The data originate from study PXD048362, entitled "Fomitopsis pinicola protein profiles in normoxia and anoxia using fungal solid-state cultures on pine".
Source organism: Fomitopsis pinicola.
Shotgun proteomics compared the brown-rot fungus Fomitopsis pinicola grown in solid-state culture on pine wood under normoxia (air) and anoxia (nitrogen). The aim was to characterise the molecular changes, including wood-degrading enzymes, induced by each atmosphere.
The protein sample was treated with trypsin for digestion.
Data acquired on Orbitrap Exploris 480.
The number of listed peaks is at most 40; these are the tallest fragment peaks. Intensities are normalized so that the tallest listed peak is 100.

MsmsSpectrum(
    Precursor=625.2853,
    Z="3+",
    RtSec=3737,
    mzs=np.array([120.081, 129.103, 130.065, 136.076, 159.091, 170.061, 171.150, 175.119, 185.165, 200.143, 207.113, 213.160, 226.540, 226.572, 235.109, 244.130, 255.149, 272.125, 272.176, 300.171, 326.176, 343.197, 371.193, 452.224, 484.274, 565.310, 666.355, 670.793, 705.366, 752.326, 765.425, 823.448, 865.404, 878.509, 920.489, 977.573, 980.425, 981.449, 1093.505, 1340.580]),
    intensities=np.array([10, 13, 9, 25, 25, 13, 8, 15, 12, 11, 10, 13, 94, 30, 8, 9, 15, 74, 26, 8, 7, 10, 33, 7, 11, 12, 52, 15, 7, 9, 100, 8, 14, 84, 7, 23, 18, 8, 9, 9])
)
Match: WLAYSC(cam)LDC(cam)ELC(cam)RK [near certain]
Modifications: carbamidomethylation on C6, carbamidomethylation on C9 and carbamidomethylation on C12
Chemical formula: C80H124N22O24S3
Monoisotopic mass: 1872.8321 Da
Mass error: +1.1 ppm
Bond coverage: 6 of 13
Precursor neutral mass: 1872.834 Da
Fragment matches: [(705.366, "y5"), (865.404, "y6"), (980.425, "y7"), (1340.580, "y10"), (670.793, "y10^2"), (752.326, "y11^2"), (300.171, "b2"), (129.103, "y1-H2O"), (272.176, "a2"), (136.076, "imm Y"), (159.091, "imm W")]